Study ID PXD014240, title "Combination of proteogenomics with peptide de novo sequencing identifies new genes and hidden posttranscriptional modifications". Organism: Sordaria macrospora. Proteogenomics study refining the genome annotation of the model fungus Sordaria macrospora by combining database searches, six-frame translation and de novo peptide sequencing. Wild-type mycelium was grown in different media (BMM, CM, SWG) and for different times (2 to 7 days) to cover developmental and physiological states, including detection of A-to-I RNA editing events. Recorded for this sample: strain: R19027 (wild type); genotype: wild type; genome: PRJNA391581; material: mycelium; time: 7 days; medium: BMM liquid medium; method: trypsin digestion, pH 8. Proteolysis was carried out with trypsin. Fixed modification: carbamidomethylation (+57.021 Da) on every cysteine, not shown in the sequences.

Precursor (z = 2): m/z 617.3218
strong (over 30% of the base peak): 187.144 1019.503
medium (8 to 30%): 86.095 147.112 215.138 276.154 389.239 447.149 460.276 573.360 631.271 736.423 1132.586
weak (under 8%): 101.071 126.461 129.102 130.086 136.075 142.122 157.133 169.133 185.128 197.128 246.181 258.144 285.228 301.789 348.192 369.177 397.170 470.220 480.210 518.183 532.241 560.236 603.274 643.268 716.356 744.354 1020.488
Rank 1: TLN[-17.0265]GEYIALEK
Conf.: 75%
Neutral mass: 1232.629 Da
Ion assignments:
- a2, 187.144
- y9, 1019.503
- y4, 460.276
- y6, 736.423
- L/I immonium, 86.095
- b2, 215.138
- y5, 573.360
- y10, 1132.586
- y3, 389.239
- internal N[-17.0265]GEY, 447.149
- y2, 276.154
- y1, 147.112
- y2-H2O, 258.144
- y1-H2O, 129.102
- Y immonium, 136.075
- b4, 369.177
- y1-NH3, 130.086
- internal IA, 185.128
- internal LN[-17.0265]GE, 397.170
- b6-H2O, 643.268
- internal YIA, 348.192
- internal IA-CO, 157.133
- b5-H2O, 480.210
- b2-H2O, 197.128